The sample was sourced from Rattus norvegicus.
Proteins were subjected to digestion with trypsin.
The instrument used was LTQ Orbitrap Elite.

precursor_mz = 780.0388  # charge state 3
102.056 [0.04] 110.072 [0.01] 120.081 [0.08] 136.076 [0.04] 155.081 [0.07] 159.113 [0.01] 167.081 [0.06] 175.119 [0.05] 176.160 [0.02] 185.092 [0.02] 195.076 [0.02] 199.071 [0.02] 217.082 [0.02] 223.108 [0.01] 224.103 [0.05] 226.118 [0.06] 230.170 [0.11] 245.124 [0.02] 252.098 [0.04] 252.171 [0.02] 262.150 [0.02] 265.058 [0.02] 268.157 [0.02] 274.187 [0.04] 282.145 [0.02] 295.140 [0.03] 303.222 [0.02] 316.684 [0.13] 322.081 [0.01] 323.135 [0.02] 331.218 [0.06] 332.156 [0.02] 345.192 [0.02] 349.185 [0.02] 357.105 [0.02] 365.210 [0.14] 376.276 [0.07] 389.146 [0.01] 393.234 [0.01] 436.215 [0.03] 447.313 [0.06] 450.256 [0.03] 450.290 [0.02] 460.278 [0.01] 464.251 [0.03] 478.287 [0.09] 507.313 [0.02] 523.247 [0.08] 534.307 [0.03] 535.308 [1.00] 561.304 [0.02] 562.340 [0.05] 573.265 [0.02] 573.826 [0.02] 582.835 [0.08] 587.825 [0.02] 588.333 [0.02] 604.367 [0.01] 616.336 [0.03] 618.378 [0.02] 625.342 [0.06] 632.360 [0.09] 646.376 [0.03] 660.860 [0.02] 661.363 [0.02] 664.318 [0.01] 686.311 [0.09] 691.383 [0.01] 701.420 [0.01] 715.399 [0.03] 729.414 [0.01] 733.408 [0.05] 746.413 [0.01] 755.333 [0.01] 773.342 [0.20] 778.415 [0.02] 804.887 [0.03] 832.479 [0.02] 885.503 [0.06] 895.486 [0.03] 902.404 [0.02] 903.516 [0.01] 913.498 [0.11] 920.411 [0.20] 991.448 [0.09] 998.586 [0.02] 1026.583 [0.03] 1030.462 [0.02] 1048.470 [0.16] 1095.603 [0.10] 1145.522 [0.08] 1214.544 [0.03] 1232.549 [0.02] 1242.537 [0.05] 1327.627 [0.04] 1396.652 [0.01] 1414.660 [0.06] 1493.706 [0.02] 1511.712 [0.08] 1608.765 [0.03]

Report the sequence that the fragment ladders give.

The precursor m/z of 780.0388 at charge 3+ translates to a neutral mass of 2337.095 Da.

y ions read from the C-terminal end; the starting point is water plus a proton (19.018):
y1 175.119: +156.101 = R
y2 262.150: +87.031 = S
y3 349.185: +87.035 = S
y4 436.215: +87.030 = S
y5 523.247: +87.032 = S
y6 686.311: +163.064 = Y
y7 773.342: +87.031 = S
y8 920.411: +147.069 = F
y9 991.448: +71.037 = A
y10 1048.470: +57.022 = G
y11 1145.522: +97.052 = P
From the last y ion to the intact peptide (MH+): 1192.58 = a stretch of undetermined residues

The b ions, taken from the N-terminus, build up from a proton (1.007):
b1 331.218: +330.211 = T with the terminal +229.16
b2 478.287: +147.069 = F
b3 535.308: +57.021 = G
b4 632.360: +97.052 = P
b5 729.414: +97.054 = P
b7 913.498: +184.084 = possibly P + S
b8 1026.583: +113.085 = L/I

Between the cleavages of b 1026.583 and y 1145.522, by the precursor mass: 167.00 = S(+79.97)

What the steps support is [TMT6plex]-TFGPP<184.084>LS[Phospho]PGAFSYSSSSR; they leave the rest open. L stands for leucine or isoleucine, which have the same mass.

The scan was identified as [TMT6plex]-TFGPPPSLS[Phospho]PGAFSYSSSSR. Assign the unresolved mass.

184.084 Da is PS, whose residues add up to 184.085.
The peptide's calculated mass is 2337.088 Da.

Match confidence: almost certain
Marked peaks: 120.081 [imm F], 136.076 [imm Y], 155.081 [int(GP)], 167.081 [int(PS-H2O)], 175.119 [y1], 185.092 [int(PS)], 226.118 [int(PGA)], 230.170 [whole tag], 245.124 [y2-NH3], 262.150 [y2], 265.058 [int(S[Phospho]P)], 282.145 [int(PPS)], 303.222 [a1], 322.081 [int(S[Phospho]PG)], 331.218 [b1], 332.156 [y3-NH3], 349.185 [y3], 436.215 [y4], 450.290 [a2], 460.278 [b2-H2O], 478.287 [b2], 507.313 [a3], 523.247 [y5], 535.308 [b3], 573.265 [y11^2], 604.367 [a4], 632.360 [b4], 664.318 [y13-H3PO4^2], 686.311 [y6], 701.420 [a5], 729.414 [b5], 755.333 [y7-H2O], 773.342 [y7], 804.887 [y16-H3PO4^2], 885.503 [a7], 895.486 [b7-H2O], 902.404 [y17^2], 913.498 [b7], 920.411 [y8], 991.448 [y9], 998.586 [a8], 1026.583 [b8], 1030.462 [y10-H2O], 1048.470 [y10], 1095.603 [b9-H3PO4], 1145.522 [y11], 1214.544 [y12-H3PO4], 1327.627 [y13-H3PO4], 1414.660 [y14-H3PO4], 1511.712 [y15-H3PO4], 1608.765 [y16-H3PO4]